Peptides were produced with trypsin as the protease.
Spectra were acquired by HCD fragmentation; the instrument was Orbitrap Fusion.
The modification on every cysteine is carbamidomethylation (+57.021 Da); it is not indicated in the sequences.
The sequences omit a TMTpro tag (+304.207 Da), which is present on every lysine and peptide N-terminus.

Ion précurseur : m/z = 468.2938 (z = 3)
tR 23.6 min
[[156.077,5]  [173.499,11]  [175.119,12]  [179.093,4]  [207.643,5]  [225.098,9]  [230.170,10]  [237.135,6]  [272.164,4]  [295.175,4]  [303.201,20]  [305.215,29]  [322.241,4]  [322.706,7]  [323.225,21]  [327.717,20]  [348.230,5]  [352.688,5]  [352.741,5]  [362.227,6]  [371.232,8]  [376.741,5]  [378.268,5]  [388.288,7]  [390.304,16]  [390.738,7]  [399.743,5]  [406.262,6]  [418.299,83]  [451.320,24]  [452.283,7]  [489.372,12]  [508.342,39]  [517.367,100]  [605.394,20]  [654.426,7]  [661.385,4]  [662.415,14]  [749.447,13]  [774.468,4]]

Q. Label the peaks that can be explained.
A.
225.10	int(HS)
237.14	int(VH)
303.20	y3^2
305.22	tag ion
327.72	b3^2
362.23	b4-H2O^2
371.23	b4^2
390.30	a1
390.74	b5-H2O^2
399.74	b5^2
418.30	b1
451.32	y1
489.37	a2
508.34	y2
517.37	b2
605.39	y3
654.43	b3
662.42	y4
749.45	y5

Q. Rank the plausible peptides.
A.
- LVHSGPGK: 0.99

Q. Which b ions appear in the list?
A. b1, b2, b3, b4 and b5.

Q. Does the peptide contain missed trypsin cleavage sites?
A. Zero.

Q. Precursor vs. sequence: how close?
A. theoretical_mz=468.2936; error=+0.5 ppm.

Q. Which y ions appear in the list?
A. y1, y2, y3, y4 and y5.